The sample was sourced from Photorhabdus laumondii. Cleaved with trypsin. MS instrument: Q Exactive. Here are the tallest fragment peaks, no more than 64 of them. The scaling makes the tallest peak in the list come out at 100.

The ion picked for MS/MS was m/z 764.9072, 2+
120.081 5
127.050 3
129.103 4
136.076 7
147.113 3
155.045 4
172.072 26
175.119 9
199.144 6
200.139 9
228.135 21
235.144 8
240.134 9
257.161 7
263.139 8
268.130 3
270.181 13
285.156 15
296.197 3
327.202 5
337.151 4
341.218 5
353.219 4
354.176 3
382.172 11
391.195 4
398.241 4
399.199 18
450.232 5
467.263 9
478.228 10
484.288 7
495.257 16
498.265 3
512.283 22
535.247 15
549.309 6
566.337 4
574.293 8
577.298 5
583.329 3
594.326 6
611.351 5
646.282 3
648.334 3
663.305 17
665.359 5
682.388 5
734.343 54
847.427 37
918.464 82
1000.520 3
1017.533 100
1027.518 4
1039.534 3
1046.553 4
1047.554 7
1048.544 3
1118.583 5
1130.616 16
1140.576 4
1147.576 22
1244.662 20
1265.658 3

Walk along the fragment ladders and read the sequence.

The 2+ precursor ion, m/z 764.9072, has neutral mass 1527.800 Da.

y ladder, starting at 19.018 for water plus a proton, read from the C-terminus:
y1 175.119: +156.101 = R
y3 391.195: +216.076 = maybe D + T, or E + S; order not shown
y4 478.228: +87.033 = S
y5 535.247: +57.019 = G
y6 663.305: +128.058 = Q
y7 734.343: +71.038 = A
y8 847.427: +113.084 = L/I
y9 918.464: +71.037 = A
y10 1017.533: +99.069 = V
y11 1130.616: +113.083 = L/I
y12 1244.662: +114.046 = N
The last y ion falls 284.15 short of MH+, which corresponds to maybe F + H, or Q + R; order not shown

b ladder from the N-terminus, baseline proton = 1.007:
b2 172.072: +171.065 = maybe G + N; order not shown
b3 285.156: +113.084 = L/I
b4 399.199: +114.043 = N
b5 512.283: +113.084 = L/I
b6 611.351: +99.068 = V
b7 682.388: +71.037 = A

From these steps alone: <171.065>LNLVALAQGS<216.076>R. L is written for L/I.

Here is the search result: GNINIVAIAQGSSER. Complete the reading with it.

GN accounts for the 171.065 gap (calc. 171.064).
SE accounts for the 216.076 gap (calc. 216.075).
Calculated mass 1527.801 Da; observed 1527.800 Da.

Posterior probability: 0.99
Peaks accounted for: 175.119 is y1+, 391.195 is y3+, 478.228 is y4+, 535.247 is y5+, 663.305 is y6+, 734.343 is y7+, 847.427 is y8+, 918.464 is y9+, 1017.533 is y10+, 1130.616 is y11+, 1244.662 is y12+, 172.072 is b2+, 285.156 is b3+, 399.199 is b4+, 512.283 is b5+, 611.351 is b6+, 682.388 is b7+, 646.282 is y6-NH3+, 155.045 is b2-NH3+, 268.130 is b3-NH3+, 382.172 is b4-NH3+, 495.257 is b5-NH3+, 594.326 is b6-NH3+, 665.359 is b7-NH3+, 257.161 is a3+, 484.288 is a5+, 200.139 is internal NI-CO, 228.135 is internal NI, 327.202 is internal NIV, 341.218 is internal INI, 398.241 is internal NIVA